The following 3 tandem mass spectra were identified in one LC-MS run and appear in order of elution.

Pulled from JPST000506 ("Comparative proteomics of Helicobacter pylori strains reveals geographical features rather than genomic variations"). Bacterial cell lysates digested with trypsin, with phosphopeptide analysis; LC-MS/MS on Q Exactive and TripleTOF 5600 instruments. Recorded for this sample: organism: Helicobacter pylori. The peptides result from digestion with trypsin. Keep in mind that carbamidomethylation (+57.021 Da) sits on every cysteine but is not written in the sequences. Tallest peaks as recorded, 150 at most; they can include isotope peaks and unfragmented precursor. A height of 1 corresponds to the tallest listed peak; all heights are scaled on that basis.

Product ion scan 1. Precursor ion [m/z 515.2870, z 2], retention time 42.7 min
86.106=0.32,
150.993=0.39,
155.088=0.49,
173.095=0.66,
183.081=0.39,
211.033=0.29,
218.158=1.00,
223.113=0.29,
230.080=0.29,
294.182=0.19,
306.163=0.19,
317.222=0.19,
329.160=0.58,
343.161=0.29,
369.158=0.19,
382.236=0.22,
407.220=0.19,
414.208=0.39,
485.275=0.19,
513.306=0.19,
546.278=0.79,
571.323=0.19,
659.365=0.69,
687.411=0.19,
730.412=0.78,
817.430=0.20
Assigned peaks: y3 317.222, y5 546.278, y6 659.365, y7 730.412, a2 173.095, int IND 343.161
Candidates:
1) EAVAINDVAK (probable)

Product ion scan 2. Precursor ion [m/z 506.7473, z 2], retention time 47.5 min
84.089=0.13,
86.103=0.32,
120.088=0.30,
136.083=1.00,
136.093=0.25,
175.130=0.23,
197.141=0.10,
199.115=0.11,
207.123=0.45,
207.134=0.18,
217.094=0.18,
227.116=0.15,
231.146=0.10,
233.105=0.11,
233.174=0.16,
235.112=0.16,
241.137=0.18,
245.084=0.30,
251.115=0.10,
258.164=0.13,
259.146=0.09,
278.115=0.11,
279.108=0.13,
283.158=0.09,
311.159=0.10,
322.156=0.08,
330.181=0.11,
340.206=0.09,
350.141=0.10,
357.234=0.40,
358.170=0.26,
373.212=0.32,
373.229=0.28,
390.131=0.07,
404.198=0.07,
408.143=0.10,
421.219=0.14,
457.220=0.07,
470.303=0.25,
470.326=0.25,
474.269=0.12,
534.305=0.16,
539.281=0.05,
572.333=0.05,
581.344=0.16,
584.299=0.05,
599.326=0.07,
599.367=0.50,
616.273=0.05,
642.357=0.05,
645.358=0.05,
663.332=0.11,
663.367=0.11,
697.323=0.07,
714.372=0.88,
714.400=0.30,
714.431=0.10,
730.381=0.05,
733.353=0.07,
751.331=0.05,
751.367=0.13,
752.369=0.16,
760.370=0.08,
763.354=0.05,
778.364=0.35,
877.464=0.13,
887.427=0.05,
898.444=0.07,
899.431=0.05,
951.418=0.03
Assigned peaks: y2 322.156, y3 421.219, y4 534.305, y6 778.364, b2 235.112, b3 350.141, y3-NH3 404.198, y4-NH3²⁺ 259.146, y6-H2O 760.370, b2-H2O 217.094
Candidates:
1) AYDEIVM(ox)R (probable)

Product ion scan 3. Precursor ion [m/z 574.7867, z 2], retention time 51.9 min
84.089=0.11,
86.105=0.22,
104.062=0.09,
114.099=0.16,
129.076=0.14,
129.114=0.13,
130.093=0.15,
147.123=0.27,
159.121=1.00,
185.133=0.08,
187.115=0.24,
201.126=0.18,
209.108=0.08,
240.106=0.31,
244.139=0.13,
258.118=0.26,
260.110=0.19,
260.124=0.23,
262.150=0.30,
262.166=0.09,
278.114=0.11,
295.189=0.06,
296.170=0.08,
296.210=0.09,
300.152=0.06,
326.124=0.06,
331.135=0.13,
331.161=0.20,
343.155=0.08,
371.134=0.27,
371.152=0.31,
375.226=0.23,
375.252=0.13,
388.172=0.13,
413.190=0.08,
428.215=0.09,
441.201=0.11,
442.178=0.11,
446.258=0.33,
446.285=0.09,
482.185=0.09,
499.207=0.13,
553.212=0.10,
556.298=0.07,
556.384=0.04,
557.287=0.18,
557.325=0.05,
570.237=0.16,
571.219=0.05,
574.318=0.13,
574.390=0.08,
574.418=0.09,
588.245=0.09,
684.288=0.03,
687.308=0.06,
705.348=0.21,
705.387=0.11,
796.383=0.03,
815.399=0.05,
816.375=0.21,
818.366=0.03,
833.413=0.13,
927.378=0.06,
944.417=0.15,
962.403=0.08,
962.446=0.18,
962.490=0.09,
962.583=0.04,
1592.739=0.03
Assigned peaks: y3 375.226, y4 446.258, y6 705.348, y7 833.413, y8 962.446, y5-H2O 556.298, y5-NH3 557.287, y7-H2O 815.399, y7-NH3 816.375
Candidates:
1) SVEQMQALDK (probable)